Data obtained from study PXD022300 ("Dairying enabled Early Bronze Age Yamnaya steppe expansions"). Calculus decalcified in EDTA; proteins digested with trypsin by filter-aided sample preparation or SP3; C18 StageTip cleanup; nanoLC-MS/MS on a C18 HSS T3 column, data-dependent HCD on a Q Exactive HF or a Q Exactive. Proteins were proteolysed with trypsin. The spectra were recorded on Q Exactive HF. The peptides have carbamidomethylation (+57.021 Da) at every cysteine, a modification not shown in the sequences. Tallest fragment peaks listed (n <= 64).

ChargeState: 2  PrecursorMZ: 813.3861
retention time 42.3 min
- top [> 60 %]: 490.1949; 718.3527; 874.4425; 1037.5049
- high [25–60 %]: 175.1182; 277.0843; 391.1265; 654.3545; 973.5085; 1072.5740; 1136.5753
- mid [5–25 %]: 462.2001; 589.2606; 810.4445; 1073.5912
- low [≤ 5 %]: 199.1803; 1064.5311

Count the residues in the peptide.
Length: 14 residues.

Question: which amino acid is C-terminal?
R = arginine.

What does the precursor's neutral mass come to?
The calculation (m/z − 1.00728) × 2 returns 1624.758 Da.

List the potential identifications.
M[+15.9949]ENVVYGVPEM[+15.9949]IGR (near certain)

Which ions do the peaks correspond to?
y1+ at 175.1182; b2+ at 277.0843; b3+ at 391.1265; a4+ at 462.2001; b4+ at 490.1949; b5+ at 589.2606; y6-CH4SO+ at 654.3545; y6+ at 718.3527; y8-CH4SO+ at 810.4445; y8+ at 874.4425; y9-CH4SO+ at 973.5085; y9+ at 1037.5049; y10-CH4SO+ at 1072.5740; y10+ at 1136.5753

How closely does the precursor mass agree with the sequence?
Compared with the calculated m/z (813.3867), the error amounts to -0.8 ppm.

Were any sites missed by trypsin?
No site was missed.

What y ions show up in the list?
y1, y6, y8, y9 and y10.